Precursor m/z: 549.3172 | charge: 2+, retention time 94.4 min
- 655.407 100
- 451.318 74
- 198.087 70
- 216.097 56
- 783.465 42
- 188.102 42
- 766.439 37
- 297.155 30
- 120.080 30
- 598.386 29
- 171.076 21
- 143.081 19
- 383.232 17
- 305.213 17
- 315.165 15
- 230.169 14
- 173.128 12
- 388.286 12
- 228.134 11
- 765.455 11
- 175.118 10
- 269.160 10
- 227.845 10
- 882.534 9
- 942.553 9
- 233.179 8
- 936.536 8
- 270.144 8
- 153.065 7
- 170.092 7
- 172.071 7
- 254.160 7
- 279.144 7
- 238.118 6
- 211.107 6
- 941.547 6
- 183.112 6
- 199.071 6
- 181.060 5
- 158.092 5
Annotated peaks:
ion	m/z
y1	451.318
y2	598.386
y3	655.407
y4	783.465
y5	882.534
b2	216.097
b3	315.165
y4-H2O	765.455
y4-NH3	766.439
b2-H2O	198.087
b2-NH3	199.071
b3-H2O	297.155
a2	188.102
VQ internal	228.134
immonium F	120.080
cleaved tag	305.213
Possible sequences:
  NTVQGFK(tmtpro) (confidence 99%)
Molecular formula: C43[13C]7H81N11[15N]2O14; Calculated monoisotopic mass: 1096.6201 Da; Error: -0.3 ppm; Bonds covered: 5 of 6; Organism: Homo sapiens; Observed mass: 1096.620 Da

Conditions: Taxonomy: Homo sapiens. Sample details: method: TMTpro 18-plex, Orbitrap HCD MS2. The proteins had been digested by trypsin. Fragmentation by HCD.